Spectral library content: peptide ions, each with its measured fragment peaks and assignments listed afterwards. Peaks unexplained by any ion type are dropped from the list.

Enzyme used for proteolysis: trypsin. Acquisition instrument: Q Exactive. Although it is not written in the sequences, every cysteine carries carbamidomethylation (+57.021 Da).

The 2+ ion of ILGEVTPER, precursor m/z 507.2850
(159.077,5) int. GE-CO
(173.128,5) int. VT-CO
(175.120,27) y1
(187.071,5) int. GE
(199.181,61) a2
(201.125,5) int. VT
(227.176,16) b2
(284.198,4) b3
(384.187,12) y3-NH3
(401.214,5) y3
(502.264,19) y4
(601.329,21) y5
(730.375,8) y6
(787.396,100) y7
(900.474,17) y8
Confidence in the match: confident, 99%

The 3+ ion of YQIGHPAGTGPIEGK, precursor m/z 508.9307
(167.093,12) y3(2+)
(186.124,10) y2-H2O
(187.108,10) y2-NH3
(204.135,43) y2
(275.104,21) b2-NH3
(292.130,38) b2
(308.173,49) int. IGH
(315.166,13) y3-H2O
(600.333,19) y6
(758.404,35) y8
(829.440,14) y9
(926.497,100) y10
Confidence in the match: confident, 99%

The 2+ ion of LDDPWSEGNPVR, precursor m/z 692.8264
(159.092,20) Imm-W
(175.119,29) y1
(197.129,6) int. PV
(201.124,27) a2
(229.119,11) b2
(256.144,22) int. PW-CO
(284.139,26) int. PW
(344.146,10) b3
(371.241,24) y3
(521.259,24) y9(2+)
(542.305,37) y5
(671.347,33) y6
(758.381,100) y7
(944.451,46) y8
(1041.512,59) y9
Confidence in the match: confident, 99%

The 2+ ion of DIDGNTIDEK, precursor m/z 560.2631
(86.097,17) Imm-L/I
(88.040,8) a1
(129.102,4) y1-H2O
(130.086,1) y1-NH3
(147.113,5) y1
(201.124,100) a2
(229.118,15) b2
(258.144,2) y2-H2O
(276.156,6) y2
(388.144,1) int. DGNT
(391.182,8) y3
(504.263,1) y4
(605.313,2) y5
(776.376,8) y7
(873.395,2) y8-H2O
(891.406,30) y8
Confidence in the match: confident, 99%